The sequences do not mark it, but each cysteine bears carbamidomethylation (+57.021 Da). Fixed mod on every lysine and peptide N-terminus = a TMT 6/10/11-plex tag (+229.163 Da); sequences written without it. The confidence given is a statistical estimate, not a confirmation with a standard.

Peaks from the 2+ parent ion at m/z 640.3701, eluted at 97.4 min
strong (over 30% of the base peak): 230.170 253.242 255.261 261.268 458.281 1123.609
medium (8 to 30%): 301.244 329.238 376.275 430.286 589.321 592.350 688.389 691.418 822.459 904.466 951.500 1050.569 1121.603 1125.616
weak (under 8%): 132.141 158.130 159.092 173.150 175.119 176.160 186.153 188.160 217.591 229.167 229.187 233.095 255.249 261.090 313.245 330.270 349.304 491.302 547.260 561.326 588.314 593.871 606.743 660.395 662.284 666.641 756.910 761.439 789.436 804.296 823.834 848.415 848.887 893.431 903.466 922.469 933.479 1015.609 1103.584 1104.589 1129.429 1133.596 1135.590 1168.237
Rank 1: VEMVTDK, probability 0.99
Modified residues: only the fixed ones
Theoretical neutral mass: 1278.7259 Da
Precursor mass error: -0.2 ppm
Matched intensity: 43%
Backbone bonds with an ion: 6 of 6
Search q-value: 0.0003
Source protein: Heterogeneous nuclear ribonucleoprotein A1/A3 (MGAL_10B015944, A0A8B6D225)
Position in protein: 158-164
Precursor neutral mass: 1278.726 Da
Order not shown by the fragments: none
Marked peaks: 230.170 -> whole tag; 301.244 -> a1; 329.238 -> b1; 376.275 -> y1; 430.286 -> a2; 458.281 -> b2; 491.302 -> y2; 561.326 -> a3; 589.321 -> b3; 592.350 -> y3; 660.395 -> a4; 688.389 -> b4; 691.418 -> y4; 761.439 -> a5; 789.436 -> b5; 822.459 -> y5; 904.466 -> b6; 951.500 -> y6

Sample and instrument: Taxonomy: Mytilus galloprovincialis. Conditions of this sample: run type: fraction series; material: gills; mixed conditions: control, solvent control (acetone) and TDCPP 10 µg/L at 7 and 28 days; extract: high pH reversed-phase peptide fraction; fraction: fraction 4. Digested with trypsin. Instrument of acquisition: LTQ Orbitrap Elite.